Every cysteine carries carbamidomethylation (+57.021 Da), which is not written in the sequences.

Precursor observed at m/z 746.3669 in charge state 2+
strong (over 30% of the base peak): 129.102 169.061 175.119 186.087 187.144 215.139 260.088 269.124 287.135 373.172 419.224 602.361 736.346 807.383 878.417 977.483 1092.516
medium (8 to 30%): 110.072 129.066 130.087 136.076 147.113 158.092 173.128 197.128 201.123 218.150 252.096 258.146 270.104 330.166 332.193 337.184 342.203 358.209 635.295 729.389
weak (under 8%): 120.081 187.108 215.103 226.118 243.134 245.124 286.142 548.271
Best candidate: GQTIDVAATSESNAK, probability 99%
PTMs: none
Molecular formula: C60H102N18O26
Precursor error: -1.4 ppm
Cleavages seen: 13 of 14
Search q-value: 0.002
Measured neutral mass: 1490.719 Da
Order not shown by the fragments: G1-Q2
Annotation:
129.102 y1-H2O
130.087 y1-NH3
147.113 y1
158.092 a2
169.061 b2-NH3
186.087 b2
187.108 internal DV-CO
187.144 internal TI-CO
197.128 internal TI-H2O
201.123 y2-NH3
215.103 internal DV
215.139 internal TI
218.150 y2
269.124 b3-H2O
287.135 b3
330.166 internal TID
332.193 y3
419.224 y4
548.271 y5
635.295 y6
736.346 y7
807.383 y8
878.417 y9
977.483 y10
1092.516 y11

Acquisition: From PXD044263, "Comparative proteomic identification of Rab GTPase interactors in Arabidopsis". The origin of the sample is Arabidopsis thaliana. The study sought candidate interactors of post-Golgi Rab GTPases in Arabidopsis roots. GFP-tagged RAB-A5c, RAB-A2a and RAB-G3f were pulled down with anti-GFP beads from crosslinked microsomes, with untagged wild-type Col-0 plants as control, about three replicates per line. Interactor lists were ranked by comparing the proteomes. The sample: strain: Col-0; material: roots; treatment: naphthyl acetic acid; dose: 5 µM; time: 3 days after treatment (17 days growth); medium: 0.3x Murashige and Skoog, 1% sucrose, liquid; extract: anti-GFP co-immunoprecipitation of crosslinked microsomes. The digesting enzyme was trypsin. Recorded on Q Exactive.